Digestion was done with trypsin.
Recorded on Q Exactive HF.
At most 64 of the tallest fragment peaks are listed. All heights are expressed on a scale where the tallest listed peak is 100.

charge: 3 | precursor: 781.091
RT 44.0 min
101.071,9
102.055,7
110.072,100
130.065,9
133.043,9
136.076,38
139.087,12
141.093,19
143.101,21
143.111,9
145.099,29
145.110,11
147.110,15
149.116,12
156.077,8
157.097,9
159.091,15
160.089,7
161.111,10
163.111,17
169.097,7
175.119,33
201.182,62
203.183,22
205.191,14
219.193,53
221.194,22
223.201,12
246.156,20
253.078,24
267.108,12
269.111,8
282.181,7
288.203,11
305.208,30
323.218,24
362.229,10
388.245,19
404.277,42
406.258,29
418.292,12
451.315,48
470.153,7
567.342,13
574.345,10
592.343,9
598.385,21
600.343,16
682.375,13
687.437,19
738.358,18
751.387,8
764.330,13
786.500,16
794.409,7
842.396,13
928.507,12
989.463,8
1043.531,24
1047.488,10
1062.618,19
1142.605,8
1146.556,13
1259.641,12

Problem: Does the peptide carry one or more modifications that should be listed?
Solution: Yes, specifically an iTRAQ 8-plex tag on the N-terminus, deamidation on N10 and an iTRAQ 8-plex tag on K15.

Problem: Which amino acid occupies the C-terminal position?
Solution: K, that is, lysine.

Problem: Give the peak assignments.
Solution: 451.315 is y1; 598.385 is y2; 928.507 is y5; 1043.531 is y6; 1142.605 is y7; 406.258 is b1; 574.345 is b3; 687.437 is b4; 786.500 is b5; 1062.618 is b7; 600.343 is b8(2+); 282.181 is internal PAL; 102.055 is E immonium; 110.072 is H immonium

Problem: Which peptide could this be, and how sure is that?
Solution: [+304.2054]-TPALVFEHVN[+0.9840]NTDFK[+304.2054]
Est. probability: 0.95

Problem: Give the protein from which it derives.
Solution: Casein kinase II subunit alpha (CK2A, A0A1W6AKT3), residues 106 to 120.